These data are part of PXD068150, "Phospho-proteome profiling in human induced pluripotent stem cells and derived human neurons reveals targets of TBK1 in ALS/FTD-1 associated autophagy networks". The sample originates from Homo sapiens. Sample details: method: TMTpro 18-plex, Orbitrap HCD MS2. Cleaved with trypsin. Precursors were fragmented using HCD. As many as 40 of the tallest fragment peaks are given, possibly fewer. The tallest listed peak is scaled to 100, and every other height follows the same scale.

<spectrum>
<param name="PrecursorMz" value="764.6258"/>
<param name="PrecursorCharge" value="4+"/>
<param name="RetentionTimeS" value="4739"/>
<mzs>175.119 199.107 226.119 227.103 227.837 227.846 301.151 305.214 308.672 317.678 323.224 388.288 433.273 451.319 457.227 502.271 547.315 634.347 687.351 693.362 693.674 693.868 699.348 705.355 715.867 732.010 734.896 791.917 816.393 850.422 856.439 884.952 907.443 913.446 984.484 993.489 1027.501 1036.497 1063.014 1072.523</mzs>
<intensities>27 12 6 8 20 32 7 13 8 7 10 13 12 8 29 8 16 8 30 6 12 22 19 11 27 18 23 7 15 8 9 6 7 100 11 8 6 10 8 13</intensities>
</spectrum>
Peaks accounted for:
175.119 y1
199.107 internal PE-CO
227.103 internal PE
305.214 whole tag
433.273 b1
457.227 y8(2+)
502.271 y4
547.315 b2
634.347 b3
687.351 y6
734.896 b8(2+)
791.917 b9(2+)
816.393 y7
850.422 b5
856.439 b10(2+)
884.952 b11(2+)
907.443 b6
913.446 y8
984.484 y9
1027.501 b14-H2O(2+)
1063.014 b15-H2O(2+)
Best hit: (tmtpro)-QNSESGEK(tmtpro)NEGSESAPEGQAQQR, 99%
Theoretical neutral mass: 3054.4736 Da
Intensity explained: 58%
Bond coverage: 15 of 22
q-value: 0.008
Measured neutral mass: 3054.474 Da
Specificity: one end was not made by the enzyme
Order not fixed by the main ion series: E4-S5, E7-K8, S12-S14, G18-Q19, A20-Q22